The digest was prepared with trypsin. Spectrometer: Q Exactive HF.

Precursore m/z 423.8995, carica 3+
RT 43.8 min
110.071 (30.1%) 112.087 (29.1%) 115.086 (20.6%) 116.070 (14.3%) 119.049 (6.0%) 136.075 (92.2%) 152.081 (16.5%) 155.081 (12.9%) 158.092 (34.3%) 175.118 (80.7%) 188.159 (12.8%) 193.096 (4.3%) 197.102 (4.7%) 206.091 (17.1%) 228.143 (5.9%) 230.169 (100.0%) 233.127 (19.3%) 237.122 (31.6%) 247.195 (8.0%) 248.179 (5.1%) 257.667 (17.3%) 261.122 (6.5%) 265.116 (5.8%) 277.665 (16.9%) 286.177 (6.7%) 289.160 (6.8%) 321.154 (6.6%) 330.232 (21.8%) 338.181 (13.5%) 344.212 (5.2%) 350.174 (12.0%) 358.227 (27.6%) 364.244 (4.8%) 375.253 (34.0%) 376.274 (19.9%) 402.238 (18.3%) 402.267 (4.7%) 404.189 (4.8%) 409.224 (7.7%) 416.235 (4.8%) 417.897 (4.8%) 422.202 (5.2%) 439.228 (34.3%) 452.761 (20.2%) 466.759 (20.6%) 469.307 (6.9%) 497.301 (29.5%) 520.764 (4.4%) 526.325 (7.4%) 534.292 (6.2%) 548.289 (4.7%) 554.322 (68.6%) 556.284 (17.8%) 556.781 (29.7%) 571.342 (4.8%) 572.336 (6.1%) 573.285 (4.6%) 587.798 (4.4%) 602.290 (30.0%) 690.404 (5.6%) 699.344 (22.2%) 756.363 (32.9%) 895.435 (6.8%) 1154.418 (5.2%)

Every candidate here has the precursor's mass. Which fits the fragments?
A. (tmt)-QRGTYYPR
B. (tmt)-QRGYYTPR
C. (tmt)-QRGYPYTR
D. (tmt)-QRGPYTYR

Select D ((tmt)-QRGPYTYR). Match counts for b and y ions: 9 for A, 9 for B, 11 for C and 13 for D.

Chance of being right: 0.99
Fragment assignments: 230.169 whole tag, 136.075 imm(Y), 175.118 y1, 554.322 b3-NH3, 158.092 y1-NH3, 439.228 y3, 756.363 y6, 237.122 YT-CO internal, 602.290 y4, 497.301 b2-NH3, 112.087 imm(R-NH3), 358.227 b1, 699.344 y5, 330.232 a1, 466.759 b6++, 233.127 PY-CO internal, 257.667 b2++, 277.665 b3-NH3++, 338.181 y2, 155.081 GP internal, 350.174 y5++, 895.435 y7-NH3, 286.177 b3++, 321.154 y2-NH3, 261.122 PY internal, 265.116 YT internal, 422.202 y3-NH3, 416.235 b5++, 417.897 prec-H2O+++, 548.289 b7++